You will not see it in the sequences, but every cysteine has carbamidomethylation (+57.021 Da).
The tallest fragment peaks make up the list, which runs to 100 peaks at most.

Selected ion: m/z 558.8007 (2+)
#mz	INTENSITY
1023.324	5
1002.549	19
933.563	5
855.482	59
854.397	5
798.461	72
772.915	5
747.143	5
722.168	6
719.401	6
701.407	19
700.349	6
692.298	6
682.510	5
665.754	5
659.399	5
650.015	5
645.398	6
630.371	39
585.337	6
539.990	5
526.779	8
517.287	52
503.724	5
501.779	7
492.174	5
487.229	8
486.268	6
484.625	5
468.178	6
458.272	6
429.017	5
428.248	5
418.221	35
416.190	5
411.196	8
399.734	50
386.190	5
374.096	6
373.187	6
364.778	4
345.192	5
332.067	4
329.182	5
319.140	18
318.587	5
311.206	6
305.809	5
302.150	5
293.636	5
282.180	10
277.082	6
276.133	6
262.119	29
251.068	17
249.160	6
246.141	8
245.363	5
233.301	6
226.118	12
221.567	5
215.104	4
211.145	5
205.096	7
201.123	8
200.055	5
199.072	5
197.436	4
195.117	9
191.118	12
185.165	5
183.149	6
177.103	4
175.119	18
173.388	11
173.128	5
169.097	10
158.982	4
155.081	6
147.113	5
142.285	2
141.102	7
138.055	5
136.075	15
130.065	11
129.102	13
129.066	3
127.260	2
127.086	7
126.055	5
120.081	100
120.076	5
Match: (+43.01)-AFGPALVGWR, probability 85%
Monoisotopic mass: 1115.5876 Da
Bond coverage: 8 of 9
Observed mass: 1115.587 Da
Marked peaks: imm. F = 120.081, int. GP-CO = 127.086, int. PA-CO = 141.102, int. GP = 155.081, int. PA = 169.097, y1 = 175.119, int. FG-CO = 177.103, int. FG = 205.096, int. GPA = 226.118, b2 = 262.119, int. PAL = 282.180, int. FGP = 302.150, b3 = 319.140, int. FGPA = 373.187, y7++ = 399.734, b4 = 416.190, y3 = 418.221, y8++ = 428.248, b5 = 487.229, y9++ = 501.779, y4 = 517.287, y5 = 630.371, y6 = 701.407, y7 = 798.461, y8 = 855.482, y9 = 1002.549

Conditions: Conditions of this sample: organism: human gut microbiota; material: fecal microbes (stool). The peptides come from proteins digested with trypsin. Recorded with HCD fragmentation (instrument: Orbitrap Fusion).